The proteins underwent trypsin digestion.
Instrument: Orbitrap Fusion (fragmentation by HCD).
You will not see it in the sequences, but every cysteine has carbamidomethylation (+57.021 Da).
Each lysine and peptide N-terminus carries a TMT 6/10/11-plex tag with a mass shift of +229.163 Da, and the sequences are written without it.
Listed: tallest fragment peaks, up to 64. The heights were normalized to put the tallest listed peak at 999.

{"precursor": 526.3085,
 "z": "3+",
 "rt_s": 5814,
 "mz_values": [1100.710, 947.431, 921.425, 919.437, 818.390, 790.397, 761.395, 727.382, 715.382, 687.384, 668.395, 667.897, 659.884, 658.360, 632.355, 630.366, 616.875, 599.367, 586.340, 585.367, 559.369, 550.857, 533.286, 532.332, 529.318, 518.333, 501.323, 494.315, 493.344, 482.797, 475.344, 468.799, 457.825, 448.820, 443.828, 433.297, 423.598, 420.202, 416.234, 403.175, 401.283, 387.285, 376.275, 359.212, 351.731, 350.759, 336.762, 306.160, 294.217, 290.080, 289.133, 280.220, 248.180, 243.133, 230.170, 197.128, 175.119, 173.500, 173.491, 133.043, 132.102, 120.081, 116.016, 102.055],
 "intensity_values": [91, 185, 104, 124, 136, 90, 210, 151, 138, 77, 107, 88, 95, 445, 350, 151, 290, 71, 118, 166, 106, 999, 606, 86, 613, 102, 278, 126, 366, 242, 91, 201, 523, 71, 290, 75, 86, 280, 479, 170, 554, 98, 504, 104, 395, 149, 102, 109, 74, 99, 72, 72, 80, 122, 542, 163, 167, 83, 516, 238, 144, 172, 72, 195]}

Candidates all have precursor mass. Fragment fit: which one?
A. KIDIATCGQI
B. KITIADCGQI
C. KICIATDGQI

Pick B, KITIADCGQI.

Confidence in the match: 99%
Fragment ions:
b6++: 550.857
b3++: 401.283
cleaved tag: 230.170
b4++: 457.825
b5++: 493.344
imm C(cam): 133.043
b2++: 350.759
y1: 132.102
y2-NH3: 243.133
b6: 1100.710
b1++: 294.217
b4-H2O++: 448.820
Likely interfering peptide: EGIECEVINMR [z=3] - y1 175.119, y2 306.160, b2 416.234, y3 420.202, b3 529.318, y4 533.286, y5 632.355, b4 658.360, y6 761.395, b5 818.390, y7 921.425, b6 947.431